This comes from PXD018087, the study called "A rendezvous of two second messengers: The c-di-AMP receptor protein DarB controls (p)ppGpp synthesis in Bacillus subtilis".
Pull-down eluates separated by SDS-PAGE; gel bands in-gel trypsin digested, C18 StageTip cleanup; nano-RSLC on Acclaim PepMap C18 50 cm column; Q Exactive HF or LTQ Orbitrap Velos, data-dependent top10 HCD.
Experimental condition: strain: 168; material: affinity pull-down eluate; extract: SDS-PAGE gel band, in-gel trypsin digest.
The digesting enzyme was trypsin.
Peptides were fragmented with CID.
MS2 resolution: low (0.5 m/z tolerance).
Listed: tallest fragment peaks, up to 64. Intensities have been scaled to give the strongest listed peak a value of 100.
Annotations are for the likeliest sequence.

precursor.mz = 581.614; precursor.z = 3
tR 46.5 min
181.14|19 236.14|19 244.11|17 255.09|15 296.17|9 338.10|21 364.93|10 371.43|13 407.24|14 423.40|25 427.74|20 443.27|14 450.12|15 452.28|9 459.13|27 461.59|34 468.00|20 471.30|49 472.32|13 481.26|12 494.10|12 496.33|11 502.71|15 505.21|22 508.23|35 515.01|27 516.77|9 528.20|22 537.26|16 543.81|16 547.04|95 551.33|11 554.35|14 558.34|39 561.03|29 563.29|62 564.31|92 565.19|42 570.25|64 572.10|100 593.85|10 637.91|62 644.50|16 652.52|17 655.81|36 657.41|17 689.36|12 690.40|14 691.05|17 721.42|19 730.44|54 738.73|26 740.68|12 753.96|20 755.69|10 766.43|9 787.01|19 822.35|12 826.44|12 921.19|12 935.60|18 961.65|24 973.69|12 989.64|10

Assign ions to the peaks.
471.30 y4, 558.34 y5, 657.41 y6, 459.13 y8++, 655.81 y11++, 561.03 b5, 689.36 b6, 826.44 b7, 543.81 b9++, 472.32 y4 isotope

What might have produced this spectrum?
[Gln->pyro-Glu]-QASYQQHYPVSPAQR
Confidence: 99%
Close rivals: n/a

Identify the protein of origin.
Surfactin synthase subunit 2 (srfAB, Q04747), residues 1051 to 1065.

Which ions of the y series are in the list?
y4, y5, y6, y8 and y11.

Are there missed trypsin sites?
No site was missed.